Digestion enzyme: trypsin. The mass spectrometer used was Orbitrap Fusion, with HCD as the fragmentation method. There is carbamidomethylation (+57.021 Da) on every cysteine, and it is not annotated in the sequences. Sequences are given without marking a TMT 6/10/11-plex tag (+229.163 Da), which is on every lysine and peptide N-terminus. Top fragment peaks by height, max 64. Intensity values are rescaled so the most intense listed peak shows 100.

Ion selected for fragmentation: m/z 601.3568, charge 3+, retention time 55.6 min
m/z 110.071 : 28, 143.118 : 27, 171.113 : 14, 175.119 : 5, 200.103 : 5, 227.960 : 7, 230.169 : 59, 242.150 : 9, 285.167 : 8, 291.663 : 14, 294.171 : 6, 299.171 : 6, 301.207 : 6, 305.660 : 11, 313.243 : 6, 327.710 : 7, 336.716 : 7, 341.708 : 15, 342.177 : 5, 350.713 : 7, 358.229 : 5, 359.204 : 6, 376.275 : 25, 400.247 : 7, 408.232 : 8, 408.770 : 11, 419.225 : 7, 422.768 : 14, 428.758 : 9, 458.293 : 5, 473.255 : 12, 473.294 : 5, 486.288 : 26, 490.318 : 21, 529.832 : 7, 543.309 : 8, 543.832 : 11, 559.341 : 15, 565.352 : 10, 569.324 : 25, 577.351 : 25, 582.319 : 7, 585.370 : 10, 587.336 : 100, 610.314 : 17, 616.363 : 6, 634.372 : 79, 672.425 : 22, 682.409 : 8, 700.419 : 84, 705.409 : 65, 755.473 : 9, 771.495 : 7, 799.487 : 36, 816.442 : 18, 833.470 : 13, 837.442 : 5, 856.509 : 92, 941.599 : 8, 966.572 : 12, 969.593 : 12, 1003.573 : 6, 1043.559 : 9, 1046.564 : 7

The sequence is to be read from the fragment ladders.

Precursor: m/z 601.3568; charge: 3+; neutral mass: 1801.049 Da.

Reading from the C-terminal end, the y series starts at water plus a proton (19.018):
y1 376.275: +357.257 = K(+229.16)
y2 490.318: +114.043 = N
y3 577.351: +87.033 = S
y4 634.372: +57.021 = G
y5 705.409: +71.037 = A
y6 833.470: +128.061 = Q
y8 1003.573: +170.103 = a gap, perhaps A + V, or G + L/I
Between the last y ion and the whole peptide (MH+): 798.48 = a stretch that the mass alone does not identify

From the N-terminus, the b series, with one proton (1.007) as its origin:
b1 301.207: +300.200 = A with the terminal +229.16
b2 358.229: +57.022 = G
b3 486.288: +128.059 = Q
b4 587.336: +101.048 = T
b5 700.419: +113.083 = L/I
b6 799.487: +99.068 = V
b7 856.509: +57.022 = G
b8 969.593: +113.084 = L/I

Match = AGQTIVGLQAGSNK, mass (calc.) = 1801.046 Da. Note that the steps do not separate L from I.

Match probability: 99%
Assigned peaks: {"internal-GL-CO": 143.12, "internal-GL": 171.11, "internal-QA": 200.10, "cleaved tag": 230.17, "internal-LQ": 242.15, "internal-GLQ": 299.17, "b1": 301.21, "b2": 358.23, "y1": 376.28, "y6-H2O 2+": 408.23, "a3": 458.29, "y2-NH3": 473.29, "b3": 486.29, "y2": 490.32, "y9-NH3 2+": 543.31, "y3-H2O": 559.34, "b4-H2O": 569.32, "y3": 577.35, "b4": 587.34, "y4-H2O": 616.36, "y4": 634.37, "a5": 672.43, "b5-H2O": 682.41, "b5": 700.42, "y5": 705.41, "a6": 771.50, "b6": 799.49, "y6-NH3": 816.44, "y6": 833.47, "b7": 856.51, "a8": 941.60, "b8": 969.59, "y8": 1003.57}